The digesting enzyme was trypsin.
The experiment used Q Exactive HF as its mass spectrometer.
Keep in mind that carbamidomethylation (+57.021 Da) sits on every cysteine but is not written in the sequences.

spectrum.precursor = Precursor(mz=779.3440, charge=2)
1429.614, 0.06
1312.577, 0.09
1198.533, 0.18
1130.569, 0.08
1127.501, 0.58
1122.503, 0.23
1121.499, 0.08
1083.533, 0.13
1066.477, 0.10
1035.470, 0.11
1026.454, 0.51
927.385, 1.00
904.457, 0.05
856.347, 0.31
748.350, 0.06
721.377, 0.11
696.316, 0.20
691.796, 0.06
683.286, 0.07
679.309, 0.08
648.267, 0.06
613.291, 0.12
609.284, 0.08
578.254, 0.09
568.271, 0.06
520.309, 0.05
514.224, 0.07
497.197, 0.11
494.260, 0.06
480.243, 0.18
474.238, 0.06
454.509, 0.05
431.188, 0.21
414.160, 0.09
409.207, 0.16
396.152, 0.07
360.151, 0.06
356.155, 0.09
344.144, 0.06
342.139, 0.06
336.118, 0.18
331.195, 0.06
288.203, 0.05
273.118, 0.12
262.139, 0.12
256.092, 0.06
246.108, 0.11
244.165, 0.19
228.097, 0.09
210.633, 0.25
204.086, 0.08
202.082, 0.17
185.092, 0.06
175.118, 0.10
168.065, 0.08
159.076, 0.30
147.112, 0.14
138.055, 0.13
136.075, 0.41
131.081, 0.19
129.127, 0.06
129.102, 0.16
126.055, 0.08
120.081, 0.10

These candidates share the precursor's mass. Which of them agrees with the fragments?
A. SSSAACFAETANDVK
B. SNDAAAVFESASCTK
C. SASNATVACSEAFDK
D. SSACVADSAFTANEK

Answer C: SASNATVACSEAFDK. Matched b and y ions: 2 for A, 2 for B, 16 for C and 3 for D.

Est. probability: 99%
Peak labels: 120.081 [immonium F], 129.102 [y1-H2O], 131.081 [a2], 147.112 [y1], 159.076 [b2], 202.082 [int. SN], 228.097 [b3-H2O], 246.108 [b3], 262.139 [y2], 273.118 [int. ASN], 342.139 [b4-H2O], 360.151 [b4], 409.207 [y3], 414.160 [b5-NH3], 431.188 [b5], 480.243 [y4], 514.224 [b6-H2O], 609.284 [y5], 613.291 [b7-H2O], 691.796 [y13-NH3 2+], 696.316 [y6], 856.347 [y7], 927.385 [y8], 1026.454 [y9], 1127.501 [y10], 1198.533 [y11], 1312.577 [y12]